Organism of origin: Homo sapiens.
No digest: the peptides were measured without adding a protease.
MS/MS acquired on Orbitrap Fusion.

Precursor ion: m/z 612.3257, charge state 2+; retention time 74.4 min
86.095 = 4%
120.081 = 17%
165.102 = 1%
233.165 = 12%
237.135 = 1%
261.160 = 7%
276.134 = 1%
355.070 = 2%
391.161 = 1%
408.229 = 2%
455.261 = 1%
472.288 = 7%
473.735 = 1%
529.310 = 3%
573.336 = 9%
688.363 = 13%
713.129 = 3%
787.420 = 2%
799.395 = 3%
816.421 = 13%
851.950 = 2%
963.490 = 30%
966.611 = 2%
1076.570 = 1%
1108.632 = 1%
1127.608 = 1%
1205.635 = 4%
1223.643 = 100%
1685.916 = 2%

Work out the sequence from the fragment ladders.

The precursor is at m/z 612.3257, its charge is 2+, and its neutral mass is 1222.637 Da.

y ions: C-terminus first, starting mass water plus a proton (19.018):
y? 472.288: +453.270 = residues left unassigned
y? 573.336: +101.048 = T
y? 688.363: +115.027 = D
y? 816.421: +128.058 = Q
y? 963.490: +147.069 = F
y? 1076.570: +113.080 = L/I
Gap from the last y ion to MH+: 147.07 = F

b ions read from the N-terminal end; the starting point is a proton (1.007):
b2 261.160: +260.153 = tentatively F + L/I, order unknown
b3 408.229: +147.069 = F

That gives FLFQDT[453.270]; these steps do not settle the rest. L = Leu or Ile.

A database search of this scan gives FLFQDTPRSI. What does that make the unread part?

453.270 = PRSI (calculated 453.270)
Whole peptide: calculated 1222.635 Da, measured 1222.637.

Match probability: 99%
Assigned peaks: 472.288 (y4) | 573.336 (y5) | 688.363 (y6) | 816.421 (y7) | 963.490 (y8) | 1076.570 (y9) | 261.160 (b2) | 408.229 (b3) | 455.261 (y4-NH3) | 799.395 (y7-NH3) | 473.735 (y8-NH3++) | 233.165 (a2) | 1223.643 (precursor) | 276.134 (internal FQ) | 391.161 (internal FQD) | 86.095 (Imm-L/I) | 120.081 (Imm-F)